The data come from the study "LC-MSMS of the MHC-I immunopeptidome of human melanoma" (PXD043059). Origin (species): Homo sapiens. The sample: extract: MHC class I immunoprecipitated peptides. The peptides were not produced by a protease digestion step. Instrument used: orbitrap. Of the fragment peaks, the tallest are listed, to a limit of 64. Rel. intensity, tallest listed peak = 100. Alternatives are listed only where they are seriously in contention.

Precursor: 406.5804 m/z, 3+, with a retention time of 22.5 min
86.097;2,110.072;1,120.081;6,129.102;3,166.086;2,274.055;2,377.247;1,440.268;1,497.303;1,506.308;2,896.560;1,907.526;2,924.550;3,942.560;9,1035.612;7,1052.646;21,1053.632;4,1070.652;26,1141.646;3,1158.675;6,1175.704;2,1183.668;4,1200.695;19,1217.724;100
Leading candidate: RVRNLREKF
Conf.: 90%
Other contenders: none close
PTMs: none | Molecular formula: C53H92N20O13 | Monoisotopic mass: 1216.7153 Da | Precursor error: +3.4 ppm | Matched intensity: 63% | Bond coverage: 2 of 8 | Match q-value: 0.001 | From protein: Pleckstrin homology domain-containing family G member 3 (PLEKHG3, A1L390) | Species: Homo sapiens
Labelled peaks:
m/z 86.10: immonium L/I
m/z 120.08: immonium F
m/z 166.09: y1
m/z 896.56: a7
m/z 907.53: b7-17
m/z 924.55: b7
m/z 1035.61: b8-17
m/z 1052.65: b8
m/z 1217.72: precursor